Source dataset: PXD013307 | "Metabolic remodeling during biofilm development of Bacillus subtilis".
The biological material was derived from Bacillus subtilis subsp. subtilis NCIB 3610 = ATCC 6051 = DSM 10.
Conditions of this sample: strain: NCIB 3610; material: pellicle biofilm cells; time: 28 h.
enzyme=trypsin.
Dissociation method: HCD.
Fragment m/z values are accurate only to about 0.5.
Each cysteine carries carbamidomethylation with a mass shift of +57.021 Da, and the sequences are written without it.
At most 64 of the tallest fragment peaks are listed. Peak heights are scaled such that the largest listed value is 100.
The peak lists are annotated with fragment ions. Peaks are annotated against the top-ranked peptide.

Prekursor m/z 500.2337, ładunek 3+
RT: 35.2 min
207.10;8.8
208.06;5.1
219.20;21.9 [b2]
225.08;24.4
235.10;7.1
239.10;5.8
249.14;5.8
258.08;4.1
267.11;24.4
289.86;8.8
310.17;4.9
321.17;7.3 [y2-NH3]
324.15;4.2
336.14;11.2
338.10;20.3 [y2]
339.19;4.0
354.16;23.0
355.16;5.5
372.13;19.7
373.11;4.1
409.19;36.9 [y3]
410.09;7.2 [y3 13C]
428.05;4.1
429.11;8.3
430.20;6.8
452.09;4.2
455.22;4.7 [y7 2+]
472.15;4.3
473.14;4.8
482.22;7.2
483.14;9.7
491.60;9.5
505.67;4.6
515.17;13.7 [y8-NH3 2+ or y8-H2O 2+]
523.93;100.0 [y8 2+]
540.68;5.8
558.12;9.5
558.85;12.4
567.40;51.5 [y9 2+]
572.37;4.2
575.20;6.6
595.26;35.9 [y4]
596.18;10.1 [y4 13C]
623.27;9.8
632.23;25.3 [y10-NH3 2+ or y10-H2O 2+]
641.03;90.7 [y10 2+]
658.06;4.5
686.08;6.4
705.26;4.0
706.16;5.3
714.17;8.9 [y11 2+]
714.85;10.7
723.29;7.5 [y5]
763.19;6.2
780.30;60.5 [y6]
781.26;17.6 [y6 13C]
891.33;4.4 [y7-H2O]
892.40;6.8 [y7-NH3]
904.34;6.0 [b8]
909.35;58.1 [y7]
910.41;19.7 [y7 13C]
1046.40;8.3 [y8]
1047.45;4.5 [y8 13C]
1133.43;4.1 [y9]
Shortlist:
1. AFFSHEGQWAYR, 99%
Chemical formula: C71H91N19O18 | Bonds covered: 10 of 11 | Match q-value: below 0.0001 | Neutral mass: 1497.679 Da